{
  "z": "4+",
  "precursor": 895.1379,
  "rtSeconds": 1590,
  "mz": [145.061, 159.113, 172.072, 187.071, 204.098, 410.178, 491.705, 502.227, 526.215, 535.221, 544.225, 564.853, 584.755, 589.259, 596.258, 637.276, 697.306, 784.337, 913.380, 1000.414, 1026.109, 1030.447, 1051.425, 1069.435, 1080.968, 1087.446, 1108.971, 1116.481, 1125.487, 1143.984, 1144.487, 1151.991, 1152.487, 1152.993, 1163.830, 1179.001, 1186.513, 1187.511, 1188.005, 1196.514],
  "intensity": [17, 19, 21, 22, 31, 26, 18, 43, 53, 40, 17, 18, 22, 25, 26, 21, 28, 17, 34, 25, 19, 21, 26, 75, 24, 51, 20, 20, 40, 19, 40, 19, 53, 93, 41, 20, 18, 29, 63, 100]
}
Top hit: GSAGHWTSESSVSGSTGQWHSESGSFRPDSPGSGNA
ID confidence: strong, 90%
Competing matches: none
Mods: none; Elemental formula: C148H213N47O58; Monoisotopic mass: 3576.5163 Da; Precursor error: +1.7 ppm; Intensity explained: 78%; Protein: Fibrinogen alpha chain (FGA, P02671); Protein positions: 368-403; Organism: Homo sapiens
Identified fragments: b2 = 145.061; int(GN) = 172.072; y2-NH3 = 187.071; y2 = 204.098; b5 = 410.178; b10-H2O^2 = 491.705; y6 = 502.227; b11-H2O^2 = 535.221; b11^2 = 544.225; b12-H2O^2 = 584.755; y7 = 589.259; b6 = 596.258; b13^2 = 637.276; b7 = 697.306; b8 = 784.337; b9 = 913.380; b10 = 1000.414; b30^3 = 1026.109; y20^2 = 1030.447; b11-H2O = 1069.435; y21^2 = 1080.968; b11 = 1087.446; b34^3 = 1125.487; y23-H2O^2 = 1143.984; y23-NH3^2 = 1144.487; y23^2 = 1152.993; b12 = 1186.513; y24-H2O^2 = 1187.511; y24-NH3^2 = 1188.005; y24^2 = 1196.514

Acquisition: Sampled organism(s): Homo sapiens. Sample details: material: blood plasma; clinical group: obesity; extract: undepleted plasma digest. Fragmentation technique: HCD.